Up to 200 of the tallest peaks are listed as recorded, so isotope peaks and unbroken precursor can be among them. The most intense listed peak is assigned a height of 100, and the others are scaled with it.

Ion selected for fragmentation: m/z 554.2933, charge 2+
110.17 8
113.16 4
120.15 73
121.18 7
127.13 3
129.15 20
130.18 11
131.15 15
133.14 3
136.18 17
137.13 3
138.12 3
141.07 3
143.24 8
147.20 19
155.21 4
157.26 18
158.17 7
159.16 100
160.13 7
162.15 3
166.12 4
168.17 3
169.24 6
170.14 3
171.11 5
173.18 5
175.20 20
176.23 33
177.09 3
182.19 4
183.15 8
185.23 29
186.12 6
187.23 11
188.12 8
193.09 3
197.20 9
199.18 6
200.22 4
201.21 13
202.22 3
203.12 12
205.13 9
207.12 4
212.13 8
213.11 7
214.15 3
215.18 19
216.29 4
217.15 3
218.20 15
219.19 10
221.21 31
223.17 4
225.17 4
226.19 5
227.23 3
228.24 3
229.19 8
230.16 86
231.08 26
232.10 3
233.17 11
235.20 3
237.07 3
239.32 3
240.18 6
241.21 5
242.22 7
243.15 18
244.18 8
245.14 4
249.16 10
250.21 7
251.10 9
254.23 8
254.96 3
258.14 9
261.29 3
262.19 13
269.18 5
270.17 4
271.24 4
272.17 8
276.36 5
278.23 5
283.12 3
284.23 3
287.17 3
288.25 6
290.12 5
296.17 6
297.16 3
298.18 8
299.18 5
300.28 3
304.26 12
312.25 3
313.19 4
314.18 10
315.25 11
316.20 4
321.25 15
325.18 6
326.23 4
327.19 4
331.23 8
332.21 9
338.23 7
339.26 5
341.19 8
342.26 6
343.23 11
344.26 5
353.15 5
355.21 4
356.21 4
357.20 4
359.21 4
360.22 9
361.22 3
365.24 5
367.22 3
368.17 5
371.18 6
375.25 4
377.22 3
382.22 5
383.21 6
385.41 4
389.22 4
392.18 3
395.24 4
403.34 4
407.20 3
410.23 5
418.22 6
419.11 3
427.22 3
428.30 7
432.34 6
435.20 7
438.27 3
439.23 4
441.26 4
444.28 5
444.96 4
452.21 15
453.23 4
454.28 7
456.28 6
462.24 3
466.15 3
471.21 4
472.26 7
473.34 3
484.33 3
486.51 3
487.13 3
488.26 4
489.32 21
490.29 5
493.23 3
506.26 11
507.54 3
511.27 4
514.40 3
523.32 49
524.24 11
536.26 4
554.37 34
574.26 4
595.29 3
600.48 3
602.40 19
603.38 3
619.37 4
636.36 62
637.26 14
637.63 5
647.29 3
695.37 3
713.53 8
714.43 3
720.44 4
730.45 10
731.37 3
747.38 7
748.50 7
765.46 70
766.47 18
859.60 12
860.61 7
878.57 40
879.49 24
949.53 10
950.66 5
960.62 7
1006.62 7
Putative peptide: TGALEIANYR (confidence 99%)
Calculated monoisotopic mass: 1106.5720 Da
Precursor mass error: +0.0 ppm
Backbone bonds with an ion: 9 of 9
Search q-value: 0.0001
Protein: procollagen-proline 4-dioxygenase (LOC408862, A0A7M7M0K9)
Residues: 493-502
Species: Apis mellifera
Measured neutral mass: 1106.572 Da
Order not shown by the fragments: none
Assignments: 175.20 [y1], 338.23 [y2], 452.21 [y3], 523.32 [y4], 636.36 [y5], 765.46 [y6], 878.57 [y7], 949.53 [y8], 1006.62 [y9], 159.16 [b2], 230.16 [b3], 343.23 [b4], 472.26 [b5], 157.26 [y1-H2O], 321.25 [y2-NH3], 506.26 [y4-NH3], 212.13 [b3-H2O], 454.28 [b5-H2O], 131.15 [a2], 315.25 [a4], 136.18 [immonium Y], 453.23 [y3+i], 473.34 [b5+i], 524.24 [y4+i], 637.26 [y5+i], 766.47 [y6+i], 879.49 [y7+i], 950.66 [y8+i]

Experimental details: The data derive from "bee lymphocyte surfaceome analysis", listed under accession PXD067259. The biological source of the sample is Apis mellifera. Sample details: material: hemocytes; extract: cell-surface tryptic shaving peptides. The protease here was trypsin. The mass spectrometer used was Orbitrap Exploris 240, with HCD as the fragmentation method. Expect fragment mass errors of up to 0.5 m/z.